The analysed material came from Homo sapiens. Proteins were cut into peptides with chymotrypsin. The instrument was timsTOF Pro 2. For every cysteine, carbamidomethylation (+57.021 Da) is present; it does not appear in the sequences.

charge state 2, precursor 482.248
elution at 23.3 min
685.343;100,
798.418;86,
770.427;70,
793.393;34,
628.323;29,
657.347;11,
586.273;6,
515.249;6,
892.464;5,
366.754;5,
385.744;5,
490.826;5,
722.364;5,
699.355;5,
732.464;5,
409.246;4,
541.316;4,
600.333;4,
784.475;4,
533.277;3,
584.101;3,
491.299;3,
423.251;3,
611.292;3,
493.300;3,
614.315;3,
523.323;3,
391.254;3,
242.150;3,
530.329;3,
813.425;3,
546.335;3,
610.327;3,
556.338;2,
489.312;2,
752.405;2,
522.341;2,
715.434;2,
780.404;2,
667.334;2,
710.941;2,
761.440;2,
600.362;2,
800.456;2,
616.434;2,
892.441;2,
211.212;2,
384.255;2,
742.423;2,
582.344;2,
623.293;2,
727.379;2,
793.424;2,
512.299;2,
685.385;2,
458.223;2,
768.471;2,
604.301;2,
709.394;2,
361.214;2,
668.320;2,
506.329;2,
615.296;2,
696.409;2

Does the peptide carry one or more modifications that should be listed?
No, none.

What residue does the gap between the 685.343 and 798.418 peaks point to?
They sit 113.075 apart, and that matches leucine or isoleucine (L/I) (residue mass 113.084).

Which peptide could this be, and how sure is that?
AVARDDGLF
Confidence in the match: secure

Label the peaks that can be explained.
- 242.150: b3
- 611.292: b6-NH3
- 628.323: b6
- 657.347: a7
- 667.334: b7-H2O
- 668.320: b7-NH3
- 685.343: b7
- 722.364: y6
- 770.427: a8
- 780.404: b8-H2O
- 793.393: y7
- 798.418: b8
- 892.441: y8